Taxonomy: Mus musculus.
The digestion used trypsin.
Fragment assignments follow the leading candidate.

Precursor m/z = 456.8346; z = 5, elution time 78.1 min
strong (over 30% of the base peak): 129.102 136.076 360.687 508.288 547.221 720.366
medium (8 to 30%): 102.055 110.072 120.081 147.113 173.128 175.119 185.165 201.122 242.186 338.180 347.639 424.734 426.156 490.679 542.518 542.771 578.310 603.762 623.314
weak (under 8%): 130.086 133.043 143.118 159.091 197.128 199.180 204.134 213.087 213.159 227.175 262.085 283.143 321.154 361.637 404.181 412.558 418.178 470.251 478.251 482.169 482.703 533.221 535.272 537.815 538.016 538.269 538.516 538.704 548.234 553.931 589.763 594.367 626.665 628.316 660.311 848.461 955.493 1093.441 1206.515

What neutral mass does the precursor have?
The m/z less the proton mass (1.00728), all multiplied by 5, is 2279.137 Da.

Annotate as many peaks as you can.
[(175.119, "y1"), (338.180, "y2"), (508.288, "y4"), (623.314, "y5"), (720.366, "y6"), (360.687, "y6++"), (848.461, "y7"), (424.734, "y7++"), (537.815, "y9++"), (594.367, "y10++"), (626.665, "y16+++"), (418.178, "b7++"), (482.703, "b8++"), (1093.441, "b9"), (547.221, "b9++"), (1206.515, "b10"), (603.762, "b10++"), (660.311, "b11++"), (321.154, "y2-NH3"), (199.180, "internal LL-CO"), (213.087, "internal PN[Deamidated]"), (227.175, "internal LL"), (242.186, "internal LK"), (102.055, "Imm-E"), (110.072, "Imm-H"), (133.043, "Imm-C(cam)"), (136.076, "Imm-Y")]

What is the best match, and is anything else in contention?
IC[Carbamidomethyl]EHGTHEELLLKPN[Deamidated]GLYR
Assignment confidence: very high, 99%

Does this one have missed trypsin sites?
Missed sites: 0.

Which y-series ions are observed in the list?
y1, y2, y4, y5, y6, y7, y9, y10 and y16.

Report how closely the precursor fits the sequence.
Calculation gives m/z 456.8346, hence an error of -0.1 ppm.